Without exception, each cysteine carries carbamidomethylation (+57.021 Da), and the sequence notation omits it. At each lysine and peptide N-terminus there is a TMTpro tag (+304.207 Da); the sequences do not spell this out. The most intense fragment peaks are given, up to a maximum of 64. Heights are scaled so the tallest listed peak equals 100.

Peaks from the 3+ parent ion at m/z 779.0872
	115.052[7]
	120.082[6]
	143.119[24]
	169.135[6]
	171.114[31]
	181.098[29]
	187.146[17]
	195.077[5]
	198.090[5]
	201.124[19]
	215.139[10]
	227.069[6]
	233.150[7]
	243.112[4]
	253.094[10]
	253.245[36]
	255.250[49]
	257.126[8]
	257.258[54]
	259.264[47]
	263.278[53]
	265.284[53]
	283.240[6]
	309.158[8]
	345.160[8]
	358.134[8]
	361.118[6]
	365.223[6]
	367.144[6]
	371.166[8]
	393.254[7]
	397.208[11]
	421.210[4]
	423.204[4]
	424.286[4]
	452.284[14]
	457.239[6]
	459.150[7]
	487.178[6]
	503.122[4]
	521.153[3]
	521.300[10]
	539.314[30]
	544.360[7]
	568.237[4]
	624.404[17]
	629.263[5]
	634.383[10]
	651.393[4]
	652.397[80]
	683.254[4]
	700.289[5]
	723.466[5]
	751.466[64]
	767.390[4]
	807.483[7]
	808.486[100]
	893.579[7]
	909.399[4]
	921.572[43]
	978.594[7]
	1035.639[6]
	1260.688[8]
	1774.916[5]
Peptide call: FSLVGIGGQDLNDGNPTLTL (good, 90%)
PTMs: only the fixed ones
Molecular formula: C97[13C]7H168N24[15N]2O34
Error: +0.3 ppm
Bonds covered: 8 of 19
Peptide ends: one end was not made by the enzyme
Stretches of unproven order: G8-L18, T19-L20
Marked peaks:
y2	233.150
b1	452.284
b2	539.314
b3	652.397
b4	751.466
b5	808.486
b6	921.572
b7	978.594
y2-H2O	215.139
b2-H2O	521.300
b3-H2O	634.383
b10-H2O	1260.688
a1	424.286
a3	624.404
a6	893.579
internal-GGQD	358.134
imm. F	120.082

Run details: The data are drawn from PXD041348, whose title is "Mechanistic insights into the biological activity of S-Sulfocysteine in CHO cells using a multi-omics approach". The origin of the sample is Cricetulus griseus. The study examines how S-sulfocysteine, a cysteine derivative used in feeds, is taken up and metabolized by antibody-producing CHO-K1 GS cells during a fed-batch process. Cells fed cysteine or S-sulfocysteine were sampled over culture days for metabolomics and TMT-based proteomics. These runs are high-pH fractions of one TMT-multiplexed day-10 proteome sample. Sample details: run type: fraction series; strain: CHO-K1 GS; material: cells; extract: tryptic peptides, high pH reversed-phase fraction; fraction: fraction 3. Proteins were cut into peptides with trypsin. Analysis was carried out on timsTOF Pro.